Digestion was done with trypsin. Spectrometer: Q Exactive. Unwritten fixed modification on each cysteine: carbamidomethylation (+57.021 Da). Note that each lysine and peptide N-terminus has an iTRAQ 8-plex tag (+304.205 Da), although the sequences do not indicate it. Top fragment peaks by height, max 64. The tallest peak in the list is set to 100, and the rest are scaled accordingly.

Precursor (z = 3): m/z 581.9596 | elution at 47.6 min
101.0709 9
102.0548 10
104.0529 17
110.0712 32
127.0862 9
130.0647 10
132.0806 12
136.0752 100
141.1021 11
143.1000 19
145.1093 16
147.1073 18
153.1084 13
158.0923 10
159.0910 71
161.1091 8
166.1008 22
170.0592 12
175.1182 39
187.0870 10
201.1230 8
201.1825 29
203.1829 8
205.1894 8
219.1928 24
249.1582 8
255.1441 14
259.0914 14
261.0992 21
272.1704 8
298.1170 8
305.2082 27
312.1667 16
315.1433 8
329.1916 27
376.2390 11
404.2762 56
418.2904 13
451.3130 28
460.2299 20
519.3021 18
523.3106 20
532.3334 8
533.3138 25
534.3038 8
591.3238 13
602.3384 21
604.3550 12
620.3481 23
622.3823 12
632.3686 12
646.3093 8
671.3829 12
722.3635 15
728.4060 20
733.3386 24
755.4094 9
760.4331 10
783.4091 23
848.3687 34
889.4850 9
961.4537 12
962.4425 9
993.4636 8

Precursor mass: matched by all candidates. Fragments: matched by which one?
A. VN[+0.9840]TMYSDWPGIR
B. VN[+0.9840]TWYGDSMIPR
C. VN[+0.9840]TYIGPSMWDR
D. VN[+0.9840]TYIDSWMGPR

D (VN[+0.9840]TYIDSWMGPR). Matching b and y ions: 5 for A, 5 for B, 7 for C and 12 for D.

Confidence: 99%
Peak assignments: 136.0752 [imm. Y] | 159.0910 [imm. W] | 404.2762 [b1] | 175.1182 [y1] | 848.3687 [y7] | 329.1916 [y3] | 305.2082 [intact tag] | 733.3386 [y6] | 620.3481 [b3] | 783.4091 [b4] | 602.3384 [b3-H2O] | 460.2299 [y4] | 519.3021 [b2] | 104.0529 [imm. M] | 312.1667 [y3-NH3] | 255.1441 [y2-NH3] | 961.4537 [y8] | 158.0923 [y1-NH3] | 315.1433 [y5-NH3^2] | 272.1704 [y2] | 646.3093 [y5]